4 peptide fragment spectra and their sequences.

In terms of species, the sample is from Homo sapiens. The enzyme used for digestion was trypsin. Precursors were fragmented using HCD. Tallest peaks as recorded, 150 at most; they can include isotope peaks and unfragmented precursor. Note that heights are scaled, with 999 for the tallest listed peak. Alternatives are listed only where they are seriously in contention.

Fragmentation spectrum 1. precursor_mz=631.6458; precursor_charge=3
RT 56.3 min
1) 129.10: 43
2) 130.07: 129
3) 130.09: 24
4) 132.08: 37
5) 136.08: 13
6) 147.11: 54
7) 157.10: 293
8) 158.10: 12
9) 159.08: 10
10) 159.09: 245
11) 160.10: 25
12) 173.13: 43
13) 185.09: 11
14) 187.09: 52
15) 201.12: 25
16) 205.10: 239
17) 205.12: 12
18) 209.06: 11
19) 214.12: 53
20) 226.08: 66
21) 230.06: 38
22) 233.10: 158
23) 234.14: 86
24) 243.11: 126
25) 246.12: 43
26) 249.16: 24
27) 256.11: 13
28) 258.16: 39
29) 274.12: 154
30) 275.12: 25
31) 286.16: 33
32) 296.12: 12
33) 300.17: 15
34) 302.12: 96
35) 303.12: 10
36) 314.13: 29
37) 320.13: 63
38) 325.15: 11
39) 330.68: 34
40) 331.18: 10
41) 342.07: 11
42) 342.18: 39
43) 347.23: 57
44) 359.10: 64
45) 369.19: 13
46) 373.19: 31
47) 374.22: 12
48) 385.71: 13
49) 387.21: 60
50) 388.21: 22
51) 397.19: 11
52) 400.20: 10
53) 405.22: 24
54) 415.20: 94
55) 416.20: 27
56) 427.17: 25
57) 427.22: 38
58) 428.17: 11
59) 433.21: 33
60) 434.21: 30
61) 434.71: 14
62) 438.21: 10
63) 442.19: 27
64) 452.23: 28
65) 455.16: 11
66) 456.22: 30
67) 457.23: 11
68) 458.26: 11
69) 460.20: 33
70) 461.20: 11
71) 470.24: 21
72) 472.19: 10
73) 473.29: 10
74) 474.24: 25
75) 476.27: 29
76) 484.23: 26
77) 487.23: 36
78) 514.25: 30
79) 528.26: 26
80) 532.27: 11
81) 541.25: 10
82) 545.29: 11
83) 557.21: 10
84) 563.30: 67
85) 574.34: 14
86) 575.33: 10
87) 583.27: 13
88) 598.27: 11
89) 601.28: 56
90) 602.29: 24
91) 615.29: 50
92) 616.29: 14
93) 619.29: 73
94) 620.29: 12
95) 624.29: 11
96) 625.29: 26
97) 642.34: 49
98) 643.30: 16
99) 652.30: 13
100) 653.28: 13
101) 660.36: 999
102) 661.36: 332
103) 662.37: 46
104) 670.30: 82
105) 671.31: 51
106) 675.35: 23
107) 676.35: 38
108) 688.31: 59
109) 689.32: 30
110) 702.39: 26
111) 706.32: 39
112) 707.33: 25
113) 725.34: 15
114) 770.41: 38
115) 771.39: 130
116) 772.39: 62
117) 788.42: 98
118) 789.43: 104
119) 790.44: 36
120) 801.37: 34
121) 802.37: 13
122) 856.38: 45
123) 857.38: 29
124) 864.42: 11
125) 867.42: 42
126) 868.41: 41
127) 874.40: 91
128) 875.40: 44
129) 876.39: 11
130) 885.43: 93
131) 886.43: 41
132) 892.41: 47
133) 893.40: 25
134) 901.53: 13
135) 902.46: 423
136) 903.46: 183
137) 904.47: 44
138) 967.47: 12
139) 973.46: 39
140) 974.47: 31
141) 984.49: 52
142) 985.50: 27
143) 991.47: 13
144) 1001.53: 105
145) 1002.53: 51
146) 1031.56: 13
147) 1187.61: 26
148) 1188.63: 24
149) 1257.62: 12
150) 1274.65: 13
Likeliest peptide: TMSLWSWVNQPSELSK (0.99)
Mods: none; Precursor error: +0.9 ppm; Source protein: Myotubularin-related protein 9 (MTMR9, Q96QG7); Protein positions: 454-469
Identified fragments:
y1-H2O: 129.10
y1-NH3: 130.09
y1: 147.11
PS-CO internal: 157.10
PS-CO internal isotope: 158.10
W immonium: 159.09
W immonium isotope: 160.10
SL-CO internal: 173.13
PS internal: 185.09
SL internal: 201.12
a2: 205.10
VN internal: 214.12
b2: 233.10
y2: 234.14
NQ internal: 243.11
WS-CO internal: 246.12
WS-H2O internal: 256.11
WV-CO internal: 258.16
WS internal: 274.12
WS internal isotope: 275.12
WV internal: 286.16
PSE-H2O internal: 296.12
LW internal: 300.17
b3-H2O: 302.12
b3-H2O isotope: 303.12
PSE internal: 314.13
b3: 320.13
y6++: 330.68
y6++ isotope: 331.18
VNQ internal: 342.18
y3: 347.23
SLW-H2O internal: 369.19
SWV internal: 373.19
y7-H2O++: 385.71
SLW internal: 387.21
SLW internal isotope: 388.21
WVN internal: 400.20
a4: 405.22
b4-H2O: 415.20
b4-H2O isotope: 416.20
PSEL internal: 427.22
b4: 433.21
QPSE internal: 442.19
y4-H2O: 458.26
WSW internal: 460.20
WSW internal isotope: 461.20
SLWS internal: 474.24
y4: 476.27
SWVN internal: 487.23
PSELS internal: 514.25
WVNQ internal: 528.26
y5-H2O: 545.29
y5: 563.30
b5-H2O: 601.28
b5-H2O isotope: 602.29
b5: 619.29
b5 isotope: 620.29
y6: 660.36
y6 isotope: 661.36
y6 2nd isotope: 662.37
b6-H2O: 688.31
b6-H2O isotope: 689.32
b6: 706.32
b6 isotope: 707.33
y7-H2O: 770.41
y7-NH3: 771.39
y7-NH3 isotope: 772.39
y7: 788.42
b7-H2O: 874.40
b7-H2O isotope: 875.40
b7-H2O 2nd isotope: 876.39
y8-NH3: 885.43
y8-NH3 isotope: 886.43
b7: 892.41
b7 isotope: 893.40
y8: 902.46
y8 isotope: 903.46
y8 2nd isotope: 904.47
b8-H2O: 973.46
b8-H2O isotope: 974.47
b8: 991.47
y9: 1001.53
y9 isotope: 1002.53
y10: 1187.61
y11: 1274.65

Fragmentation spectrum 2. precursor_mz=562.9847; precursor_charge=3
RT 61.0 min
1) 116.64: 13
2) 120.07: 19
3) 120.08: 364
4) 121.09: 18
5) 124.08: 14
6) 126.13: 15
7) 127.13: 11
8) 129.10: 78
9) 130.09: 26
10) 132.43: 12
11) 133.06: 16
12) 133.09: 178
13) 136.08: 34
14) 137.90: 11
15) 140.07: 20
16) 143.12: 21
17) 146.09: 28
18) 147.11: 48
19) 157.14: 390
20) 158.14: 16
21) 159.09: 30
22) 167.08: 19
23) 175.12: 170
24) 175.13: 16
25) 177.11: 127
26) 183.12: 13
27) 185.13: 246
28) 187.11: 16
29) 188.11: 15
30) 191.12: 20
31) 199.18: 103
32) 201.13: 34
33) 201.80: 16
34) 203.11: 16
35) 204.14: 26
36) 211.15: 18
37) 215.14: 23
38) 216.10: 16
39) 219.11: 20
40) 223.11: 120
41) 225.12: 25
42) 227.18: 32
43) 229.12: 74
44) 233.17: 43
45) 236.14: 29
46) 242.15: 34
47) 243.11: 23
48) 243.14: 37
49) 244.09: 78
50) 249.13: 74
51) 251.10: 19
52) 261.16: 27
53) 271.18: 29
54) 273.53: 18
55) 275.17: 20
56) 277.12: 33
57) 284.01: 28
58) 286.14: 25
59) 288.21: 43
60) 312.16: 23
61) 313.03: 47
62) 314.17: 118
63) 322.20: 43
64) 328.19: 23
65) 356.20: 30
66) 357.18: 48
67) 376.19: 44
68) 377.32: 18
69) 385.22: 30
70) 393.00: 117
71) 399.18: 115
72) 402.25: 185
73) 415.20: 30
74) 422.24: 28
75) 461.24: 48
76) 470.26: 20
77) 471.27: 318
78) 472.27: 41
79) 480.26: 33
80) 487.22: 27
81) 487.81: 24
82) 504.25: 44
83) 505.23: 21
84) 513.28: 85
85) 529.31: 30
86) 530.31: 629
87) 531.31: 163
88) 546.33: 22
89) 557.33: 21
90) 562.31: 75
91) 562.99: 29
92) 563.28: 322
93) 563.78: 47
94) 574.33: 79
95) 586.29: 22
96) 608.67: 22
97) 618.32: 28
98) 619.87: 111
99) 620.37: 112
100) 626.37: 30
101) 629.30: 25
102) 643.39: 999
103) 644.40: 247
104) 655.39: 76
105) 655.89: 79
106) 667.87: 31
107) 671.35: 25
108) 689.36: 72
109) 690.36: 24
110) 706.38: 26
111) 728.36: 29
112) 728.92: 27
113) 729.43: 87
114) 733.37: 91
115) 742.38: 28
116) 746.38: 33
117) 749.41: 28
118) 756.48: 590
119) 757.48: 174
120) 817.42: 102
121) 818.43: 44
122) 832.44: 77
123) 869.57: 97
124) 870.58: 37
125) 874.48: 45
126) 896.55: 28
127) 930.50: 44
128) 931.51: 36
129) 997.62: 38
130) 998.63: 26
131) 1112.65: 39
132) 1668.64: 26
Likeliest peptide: ALEFLDQLLLQNIR at M+1 (0.90)
Mods: none; Source protein: Condensin-2 complex subunit D3 (NCAPD3, P42695); Protein positions: 639-652
Identified fragments:
F immonium: 120.08
F immonium isotope: 121.09
a2: 157.14
a2 isotope: 158.14
y1: 175.12
b2: 185.13
LL-CO internal: 199.18
LD-CO internal: 201.13
LE-CO internal: 215.14
DQ-CO internal: 216.10
LE-H2O internal: 225.12
LL internal: 227.18
LD internal: 229.12
FL-CO internal: 233.17
QL internal: 242.15
QN internal: 243.11
LE internal: 243.14
DQ internal: 244.09
EF-CO internal: 249.13
FL internal: 261.16
y2-NH3: 271.18
EF internal: 277.12
y2: 288.21
b3: 314.17
y5++: 322.20
LQN internal: 356.20
LDQ internal: 357.18
FLD internal: 376.19
y3-NH3: 385.22
y3: 402.25
b4: 461.24
FLDQ internal: 504.25
EFLD internal: 505.23
y4-NH3: 513.28
y4: 530.31
y4 isotope: 531.31
a5: 546.33
b5: 574.33
y5-NH3: 626.37
y5: 643.39
y5 isotope: 644.40
b6-H2O: 671.35
b6: 689.36
y6: 756.48
y6 isotope: 757.48
b7: 817.42
y7: 869.57
b8: 930.50
y8: 997.62
y8 isotope: 998.63
y9: 1112.65

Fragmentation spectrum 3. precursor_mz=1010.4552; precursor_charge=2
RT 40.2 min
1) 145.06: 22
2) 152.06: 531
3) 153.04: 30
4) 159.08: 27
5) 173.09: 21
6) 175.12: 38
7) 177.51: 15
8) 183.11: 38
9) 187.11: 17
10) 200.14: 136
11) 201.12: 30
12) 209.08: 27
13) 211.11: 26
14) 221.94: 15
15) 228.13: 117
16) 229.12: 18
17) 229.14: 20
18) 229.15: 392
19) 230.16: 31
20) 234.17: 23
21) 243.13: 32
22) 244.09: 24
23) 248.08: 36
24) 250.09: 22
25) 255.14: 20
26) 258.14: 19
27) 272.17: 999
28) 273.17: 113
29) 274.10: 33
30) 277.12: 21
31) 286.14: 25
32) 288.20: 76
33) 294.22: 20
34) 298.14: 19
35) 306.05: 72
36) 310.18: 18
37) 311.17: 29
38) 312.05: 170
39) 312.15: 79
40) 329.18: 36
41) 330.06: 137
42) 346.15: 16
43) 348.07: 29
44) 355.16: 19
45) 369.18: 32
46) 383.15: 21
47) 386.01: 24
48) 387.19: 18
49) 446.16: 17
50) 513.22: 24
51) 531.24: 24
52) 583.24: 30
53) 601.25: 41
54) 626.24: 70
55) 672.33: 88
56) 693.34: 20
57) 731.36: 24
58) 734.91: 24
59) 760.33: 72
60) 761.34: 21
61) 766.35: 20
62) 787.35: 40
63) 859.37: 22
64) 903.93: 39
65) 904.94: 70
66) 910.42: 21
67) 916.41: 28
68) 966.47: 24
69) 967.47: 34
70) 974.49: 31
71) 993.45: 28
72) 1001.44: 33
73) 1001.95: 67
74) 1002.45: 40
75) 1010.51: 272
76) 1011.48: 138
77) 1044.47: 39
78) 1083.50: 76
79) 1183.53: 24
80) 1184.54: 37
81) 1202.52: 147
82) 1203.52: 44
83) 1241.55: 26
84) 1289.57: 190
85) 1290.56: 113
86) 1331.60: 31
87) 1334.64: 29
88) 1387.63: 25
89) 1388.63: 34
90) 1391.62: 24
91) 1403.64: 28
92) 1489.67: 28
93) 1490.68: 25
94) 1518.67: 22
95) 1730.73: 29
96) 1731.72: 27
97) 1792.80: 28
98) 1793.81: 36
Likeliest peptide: QVTSN(deam)SLSGTQEDGLDDPR (0.99)
Mods: deamidation on N5; Precursor error: -3.5 ppm; Source protein: Alpha-2-macroglobulin receptor-associated protein (LRPAP1, P30533); Protein positions: 132-150
Identified fragments:
SG internal: 145.06
GT internal: 159.08
y1: 175.12
VT-H2O internal: 183.11
a2: 200.14
VT internal: 201.12
b2-NH3: 211.11
b2: 228.13
LD internal: 229.12
b2 isotope: 229.14
y2-NH3: 255.14
LSG internal: 258.14
y2: 272.17
y2 isotope: 273.17
DGL internal: 286.14
b3-H2O: 311.17
b3-NH3: 312.15
b3: 329.18
y3: 387.19
b5-H2O: 513.22
b5: 531.24
b6-NH3: 601.25
y6: 672.33
b7: 731.36
y7: 787.35
y8: 916.41
prec-H2O++: 1001.44
prec-NH3++: 1001.95
prec-NH3++ isotope: 1002.45
y9: 1044.47
y11-H2O: 1184.54
y11: 1202.52
y11 isotope: 1203.52
y12: 1289.57
y14: 1489.67
y14 isotope: 1490.68
b15: 1518.67
b17-H2O: 1730.73
y17: 1792.80
y17 isotope: 1793.81

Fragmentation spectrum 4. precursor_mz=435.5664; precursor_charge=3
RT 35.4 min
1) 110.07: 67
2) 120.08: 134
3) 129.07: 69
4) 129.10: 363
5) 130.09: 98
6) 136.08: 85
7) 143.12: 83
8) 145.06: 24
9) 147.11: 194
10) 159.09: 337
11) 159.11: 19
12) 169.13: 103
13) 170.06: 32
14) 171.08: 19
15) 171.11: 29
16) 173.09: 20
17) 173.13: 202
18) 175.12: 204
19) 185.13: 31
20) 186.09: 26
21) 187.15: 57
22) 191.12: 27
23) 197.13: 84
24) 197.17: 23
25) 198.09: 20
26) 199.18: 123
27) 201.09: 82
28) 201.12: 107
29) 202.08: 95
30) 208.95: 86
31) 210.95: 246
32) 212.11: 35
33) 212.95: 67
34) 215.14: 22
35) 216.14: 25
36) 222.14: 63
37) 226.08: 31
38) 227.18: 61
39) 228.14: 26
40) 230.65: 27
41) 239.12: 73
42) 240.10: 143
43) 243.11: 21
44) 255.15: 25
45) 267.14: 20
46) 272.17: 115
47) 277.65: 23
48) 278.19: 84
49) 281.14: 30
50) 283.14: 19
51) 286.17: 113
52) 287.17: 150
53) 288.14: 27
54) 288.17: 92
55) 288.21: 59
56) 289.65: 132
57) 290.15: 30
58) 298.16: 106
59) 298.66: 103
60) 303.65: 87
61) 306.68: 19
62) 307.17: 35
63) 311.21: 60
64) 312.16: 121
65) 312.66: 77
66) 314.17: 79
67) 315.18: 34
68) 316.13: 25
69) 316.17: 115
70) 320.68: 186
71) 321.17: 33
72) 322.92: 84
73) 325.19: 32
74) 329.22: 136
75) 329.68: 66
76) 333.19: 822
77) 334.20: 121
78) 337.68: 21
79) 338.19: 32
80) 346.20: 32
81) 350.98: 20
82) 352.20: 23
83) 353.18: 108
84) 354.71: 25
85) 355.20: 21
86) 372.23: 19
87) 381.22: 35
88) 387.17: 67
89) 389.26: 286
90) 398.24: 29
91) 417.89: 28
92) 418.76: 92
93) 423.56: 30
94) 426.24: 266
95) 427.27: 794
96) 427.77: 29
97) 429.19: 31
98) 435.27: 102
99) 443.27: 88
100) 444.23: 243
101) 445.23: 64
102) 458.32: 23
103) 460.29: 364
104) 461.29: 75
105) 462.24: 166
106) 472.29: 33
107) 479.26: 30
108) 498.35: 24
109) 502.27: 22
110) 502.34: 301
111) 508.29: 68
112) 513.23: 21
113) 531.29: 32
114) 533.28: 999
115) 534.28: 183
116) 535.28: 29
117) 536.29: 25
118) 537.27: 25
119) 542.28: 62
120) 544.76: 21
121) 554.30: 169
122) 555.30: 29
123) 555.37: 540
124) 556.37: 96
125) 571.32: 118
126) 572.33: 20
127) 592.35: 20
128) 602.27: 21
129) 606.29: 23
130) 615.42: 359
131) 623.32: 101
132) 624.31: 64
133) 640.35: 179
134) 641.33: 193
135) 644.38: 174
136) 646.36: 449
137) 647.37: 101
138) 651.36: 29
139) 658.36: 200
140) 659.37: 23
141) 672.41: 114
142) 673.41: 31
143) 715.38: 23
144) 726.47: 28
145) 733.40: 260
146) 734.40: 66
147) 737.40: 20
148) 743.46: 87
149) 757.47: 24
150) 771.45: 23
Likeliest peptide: KSLNQSLAEWK at M+1 (0.90)
Mods: none; Source protein: Sodium/potassium-transporting ATPase subunit beta-3 (ATP1B3, P54709); Protein positions: 7-17
Identified fragments:
y1-H2O: 129.10
y1-NH3: 130.09
y1: 147.11
W immonium: 159.09
AE-CO internal: 173.09
SL-CO internal: 173.13
LA internal: 185.13
AE internal: 201.09
SL internal: 201.12
b2: 216.14
b4++: 222.14
LN internal: 228.14
NQ internal: 243.11
y4++: 267.14
b5-NH3++: 277.65
b5++: 286.17
EW-CO internal: 288.14
b3-H2O: 311.21
LAE internal: 314.17
LAE internal isotope: 315.18
EW internal: 316.13
y2-NH3: 316.17
b6-H2O++: 320.68
b3: 329.22
b6++: 329.68
y2: 333.19
y2 isotope: 334.20
AEW internal: 387.17
b4-NH3: 426.24
b4: 443.27
y3-H2O: 444.23
y3-H2O isotope: 445.23
y3: 462.24
y4: 533.28
y4 isotope: 534.28
y4 2nd isotope: 535.28
b5-NH3: 554.30
b5: 571.32
b5 isotope: 572.33
b6-H2O: 640.35
b6-NH3: 641.33
y5: 646.36
y5 isotope: 647.37
b6: 658.36
y6-H2O: 715.38
y6: 733.40
y6 isotope: 734.40